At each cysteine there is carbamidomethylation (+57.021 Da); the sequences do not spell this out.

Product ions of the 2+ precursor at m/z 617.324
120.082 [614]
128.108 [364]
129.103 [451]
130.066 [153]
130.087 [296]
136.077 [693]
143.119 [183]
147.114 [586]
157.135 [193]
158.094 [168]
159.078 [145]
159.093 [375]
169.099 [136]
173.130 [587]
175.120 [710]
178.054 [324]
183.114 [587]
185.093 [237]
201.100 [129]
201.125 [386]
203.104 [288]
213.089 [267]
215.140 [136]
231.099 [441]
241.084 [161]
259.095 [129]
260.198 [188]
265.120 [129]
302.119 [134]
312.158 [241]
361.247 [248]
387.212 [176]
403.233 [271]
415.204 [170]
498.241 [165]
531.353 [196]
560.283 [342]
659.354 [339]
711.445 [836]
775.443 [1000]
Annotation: y1 at 147.114, y2 at 260.198, y3 at 361.247, y5 at 531.353, y7 at 775.443, b2 at 201.125, y1-H2O at 129.103, y1-NH3 at 130.087, y7-CH4SO at 711.445, b2-H2O at 183.114, b3-H2O at 312.158, a2 at 173.130, internal-PM(ox)G at 302.119, internal-PM(ox)GI at 415.204
Top hit: VTEEPM(ox)GITLK
Est. probability: 99%
Competing matches: none close
Formula: C53H92N12O19S
Calculated monoisotopic mass: 1232.6322 Da
Intensity explained: 45%
Protein match: 55 kDa erythrocyte membrane protein (MPP1, Q00013)
Residues: 77-87
Taxon: Homo sapiens
Neutral mass: 1232.633 Da

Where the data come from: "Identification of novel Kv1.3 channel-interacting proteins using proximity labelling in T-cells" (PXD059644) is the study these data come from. The sample derives from Homo sapiens. Proximity-labelling proteomics to find proteins interacting with the Kv1.3 potassium channel in Jurkat T cells. TurboID was fused to the N or C terminus of Kv1.3, or to a C-terminal fusion lacking the PDZ-binding motif, and stably expressed. Biotinylated proteins (streptavidin pull-down) and whole-cell proteomes were compared with untransduced control cells (n=3 per group). The proteins underwent trypsin digestion. Mass spectrometer: Q Exactive. Where isotope peaks gave a fragment's charge, it was converted to its singly charged m/z.